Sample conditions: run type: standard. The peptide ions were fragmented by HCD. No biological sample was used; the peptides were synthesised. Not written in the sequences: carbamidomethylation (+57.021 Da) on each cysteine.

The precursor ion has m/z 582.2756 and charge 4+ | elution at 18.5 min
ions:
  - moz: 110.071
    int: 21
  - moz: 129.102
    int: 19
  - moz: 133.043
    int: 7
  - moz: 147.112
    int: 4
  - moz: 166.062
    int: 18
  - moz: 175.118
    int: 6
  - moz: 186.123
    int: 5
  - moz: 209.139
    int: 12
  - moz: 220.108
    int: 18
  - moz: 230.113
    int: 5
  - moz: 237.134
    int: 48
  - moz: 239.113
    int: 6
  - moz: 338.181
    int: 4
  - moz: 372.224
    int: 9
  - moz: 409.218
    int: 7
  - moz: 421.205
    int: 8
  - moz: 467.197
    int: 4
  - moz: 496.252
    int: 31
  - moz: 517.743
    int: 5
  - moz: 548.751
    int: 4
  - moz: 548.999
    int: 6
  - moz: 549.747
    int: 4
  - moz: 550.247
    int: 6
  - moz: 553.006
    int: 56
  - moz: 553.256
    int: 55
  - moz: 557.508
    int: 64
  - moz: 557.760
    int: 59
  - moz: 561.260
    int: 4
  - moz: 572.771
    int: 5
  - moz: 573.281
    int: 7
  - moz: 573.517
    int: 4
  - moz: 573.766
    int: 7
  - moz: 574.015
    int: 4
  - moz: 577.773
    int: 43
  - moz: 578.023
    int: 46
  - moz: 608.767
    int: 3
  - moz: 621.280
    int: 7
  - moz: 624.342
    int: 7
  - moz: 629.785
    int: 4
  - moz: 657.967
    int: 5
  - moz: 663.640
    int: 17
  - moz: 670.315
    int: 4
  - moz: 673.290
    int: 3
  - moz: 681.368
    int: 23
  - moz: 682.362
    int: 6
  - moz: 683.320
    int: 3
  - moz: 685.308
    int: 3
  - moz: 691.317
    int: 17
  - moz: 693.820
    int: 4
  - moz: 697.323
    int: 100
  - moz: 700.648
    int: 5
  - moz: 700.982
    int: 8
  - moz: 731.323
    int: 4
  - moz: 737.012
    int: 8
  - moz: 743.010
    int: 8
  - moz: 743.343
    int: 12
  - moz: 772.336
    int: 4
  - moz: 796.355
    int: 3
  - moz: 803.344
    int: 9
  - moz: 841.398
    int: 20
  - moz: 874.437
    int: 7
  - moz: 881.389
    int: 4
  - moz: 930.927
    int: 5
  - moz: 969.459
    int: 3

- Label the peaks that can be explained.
  y1 +R 175.118, y3 +FS 409.218, y4 +S 496.252, y5 +K 624.342, y6 +G 681.368, y7 +C 841.398, y7 2+ 421.205, y8 +Q 969.459, y10 2+ +CS 608.767, y11 2+ +E 673.290, y13 2+ +PY 803.344, y14 2+ +R 881.389, y15 2+ +V 930.927, y16 3+ +Q 663.640, y17 3+ +T 697.323, y18 3+ +H 743.010, y18 4+ 557.508, b2 +VH 237.134, b3 +T 338.181, b12 2+ 743.343, b11-H2O 2+ 670.315, a2 209.139, prec-H2O 4+ 577.773, prec-NH3 4+ 578.023, int. GK 186.123, int. TQ 230.113, int. HT 239.113, immonium H 110.071, immonium C(cam) 133.043, y18 4+ isotope 557.760

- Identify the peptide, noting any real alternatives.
  VHTQVRPYECSQCGKSFSR, secure, 99%